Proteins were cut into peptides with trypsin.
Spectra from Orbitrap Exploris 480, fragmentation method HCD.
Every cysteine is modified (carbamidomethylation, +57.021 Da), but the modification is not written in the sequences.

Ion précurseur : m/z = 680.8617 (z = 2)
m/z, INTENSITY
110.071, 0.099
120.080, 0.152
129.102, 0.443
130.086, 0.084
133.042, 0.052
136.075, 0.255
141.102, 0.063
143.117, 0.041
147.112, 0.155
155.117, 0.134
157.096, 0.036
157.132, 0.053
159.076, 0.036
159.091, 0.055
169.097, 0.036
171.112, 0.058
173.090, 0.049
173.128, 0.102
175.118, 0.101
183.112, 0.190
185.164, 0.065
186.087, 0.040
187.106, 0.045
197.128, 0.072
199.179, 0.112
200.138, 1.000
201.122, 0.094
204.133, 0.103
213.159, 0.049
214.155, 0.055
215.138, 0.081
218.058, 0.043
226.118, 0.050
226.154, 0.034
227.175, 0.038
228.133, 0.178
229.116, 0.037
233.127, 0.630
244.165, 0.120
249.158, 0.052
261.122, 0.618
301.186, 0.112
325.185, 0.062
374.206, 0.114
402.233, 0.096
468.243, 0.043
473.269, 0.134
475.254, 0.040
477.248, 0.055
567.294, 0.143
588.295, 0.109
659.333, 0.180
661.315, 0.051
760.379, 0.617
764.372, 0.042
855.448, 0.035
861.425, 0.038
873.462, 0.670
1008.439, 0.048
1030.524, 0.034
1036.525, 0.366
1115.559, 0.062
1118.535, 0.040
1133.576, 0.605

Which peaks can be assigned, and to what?
129.102 → y1-H2O
130.086 → y1-NH3
136.075 → immonium Y
147.112 → y1
159.076 → internal TG
173.090 → internal TA
197.128 → internal IT-H2O
200.138 → a2
215.138 → internal IT
226.154 → y2-H2O
228.133 → b2
233.127 → internal PY-CO
244.165 → y2
261.122 → internal PY
301.186 → y3
325.185 → b3
374.206 → internal LPY
402.233 → y4
473.269 → y5
475.254 → internal PYIT
567.294 → y11++
588.295 → y6
659.333 → y7
661.315 → internal PYITAD
760.379 → y8
855.448 → y9-H2O
873.462 → y9
1036.525 → y10
1115.559 → y11-H2O
1133.576 → y11

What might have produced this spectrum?
1. NLPYITADATGPK (prob. 99%)

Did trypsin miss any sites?
No, none.

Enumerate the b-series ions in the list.
b2 and b3.